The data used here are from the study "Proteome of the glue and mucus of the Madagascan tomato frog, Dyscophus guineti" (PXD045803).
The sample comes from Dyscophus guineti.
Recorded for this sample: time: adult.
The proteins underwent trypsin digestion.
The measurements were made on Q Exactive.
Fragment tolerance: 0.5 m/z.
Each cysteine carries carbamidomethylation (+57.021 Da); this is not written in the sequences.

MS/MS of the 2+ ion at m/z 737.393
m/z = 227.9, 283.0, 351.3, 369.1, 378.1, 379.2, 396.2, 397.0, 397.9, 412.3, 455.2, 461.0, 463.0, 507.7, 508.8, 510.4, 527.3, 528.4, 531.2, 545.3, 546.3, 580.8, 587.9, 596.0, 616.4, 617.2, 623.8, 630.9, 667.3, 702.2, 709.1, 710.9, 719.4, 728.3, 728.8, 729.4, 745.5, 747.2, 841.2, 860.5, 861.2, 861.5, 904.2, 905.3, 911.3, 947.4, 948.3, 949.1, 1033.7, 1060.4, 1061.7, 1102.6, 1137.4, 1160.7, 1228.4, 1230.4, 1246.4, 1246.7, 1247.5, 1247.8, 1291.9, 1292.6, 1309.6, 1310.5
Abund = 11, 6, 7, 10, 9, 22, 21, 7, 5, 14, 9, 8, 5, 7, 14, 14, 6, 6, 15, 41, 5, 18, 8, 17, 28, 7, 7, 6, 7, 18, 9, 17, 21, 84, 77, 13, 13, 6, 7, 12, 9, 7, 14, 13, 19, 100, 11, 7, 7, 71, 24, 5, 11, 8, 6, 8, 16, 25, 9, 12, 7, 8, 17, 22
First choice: QVSVISDEAPTTVK [0.99]
Modified residues: none
Formula: C63H108N16O24
Monoisotopic mass: 1472.7722 Da
Protein match: PRIT domain-containing protein (A0AAU7BBB6)
Protein positions: 2120-2133
Residues whose order the peaks leave open: Q1-V2, S3-V4, P10-K14
Fragment annotation: 227.9 = b2; 396.2 = b4-H2O; 510.4 = b5-NH3; 528.4 = y5-NH3; 545.3 = y5; 546.3 = y5 M+1; 616.4 = y6; 623.8 = y12++; 728.3 = p-H2O++; 745.5 = y7; 841.2 = b8-NH3; 860.5 = y8; 911.3 = b9-H2O; 947.4 = y9; 948.3 = y9 M+1; 1060.4 = y10; 1246.7 = y12; 1309.6 = b13-H2O; 1310.5 = b13-NH3